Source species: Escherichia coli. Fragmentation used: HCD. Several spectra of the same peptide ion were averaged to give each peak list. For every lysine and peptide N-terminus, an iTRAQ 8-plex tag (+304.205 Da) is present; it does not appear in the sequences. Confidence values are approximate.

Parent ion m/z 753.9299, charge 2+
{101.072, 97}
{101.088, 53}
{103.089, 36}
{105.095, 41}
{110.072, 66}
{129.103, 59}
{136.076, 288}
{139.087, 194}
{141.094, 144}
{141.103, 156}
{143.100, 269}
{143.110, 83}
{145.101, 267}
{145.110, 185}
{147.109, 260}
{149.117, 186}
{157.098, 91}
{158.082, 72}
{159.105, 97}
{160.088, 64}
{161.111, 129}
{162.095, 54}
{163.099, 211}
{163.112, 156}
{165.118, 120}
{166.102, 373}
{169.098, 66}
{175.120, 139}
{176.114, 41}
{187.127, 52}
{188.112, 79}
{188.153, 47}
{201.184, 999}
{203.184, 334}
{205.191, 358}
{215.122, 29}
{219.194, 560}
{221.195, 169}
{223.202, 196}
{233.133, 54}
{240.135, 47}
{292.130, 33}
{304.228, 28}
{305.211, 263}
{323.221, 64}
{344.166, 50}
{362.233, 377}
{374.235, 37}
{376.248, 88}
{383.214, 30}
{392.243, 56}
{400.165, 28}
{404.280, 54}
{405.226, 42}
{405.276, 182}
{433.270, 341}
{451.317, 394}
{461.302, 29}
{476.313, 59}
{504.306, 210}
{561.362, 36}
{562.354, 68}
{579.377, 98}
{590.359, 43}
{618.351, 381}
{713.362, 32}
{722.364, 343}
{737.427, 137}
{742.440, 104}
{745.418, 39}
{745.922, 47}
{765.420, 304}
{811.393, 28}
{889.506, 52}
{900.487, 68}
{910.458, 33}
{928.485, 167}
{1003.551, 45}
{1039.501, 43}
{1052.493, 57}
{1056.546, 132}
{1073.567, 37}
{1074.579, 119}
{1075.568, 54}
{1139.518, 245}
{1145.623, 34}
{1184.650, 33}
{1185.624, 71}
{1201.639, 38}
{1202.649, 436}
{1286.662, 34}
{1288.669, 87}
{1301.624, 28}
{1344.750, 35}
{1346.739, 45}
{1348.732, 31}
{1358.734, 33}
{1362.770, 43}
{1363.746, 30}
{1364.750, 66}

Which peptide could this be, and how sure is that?
GAANFYQK [near certain]

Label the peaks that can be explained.
- y1, 451.32
- y2, 579.38
- y3, 742.44
- y4, 889.51
- y5, 1003.55
- y6, 1074.58
- y7, 1145.62
- b1, 362.23
- b2, 433.27
- b3, 504.31
- b4, 618.35
- b5, 765.42
- b6, 928.49
- b7, 1056.55
- y2-H2O, 561.36
- y2-NH3, 562.35
- b7-NH3, 1039.50
- a2, 405.28
- a3, 476.31
- a4, 590.36
- a5, 737.43
- a6, 900.49
- precursor-NH3(2+), 745.42
- imm. Q, 101.07
- imm. Y, 136.08
- cleaved tag, 305.21
- precursor-NH3(2+)+i, 745.92
- y6+i, 1075.57

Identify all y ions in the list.
y1, y2, y3, y4, y5, y6 and y7.

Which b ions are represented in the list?
b1, b2, b3, b4, b5, b6 and b7.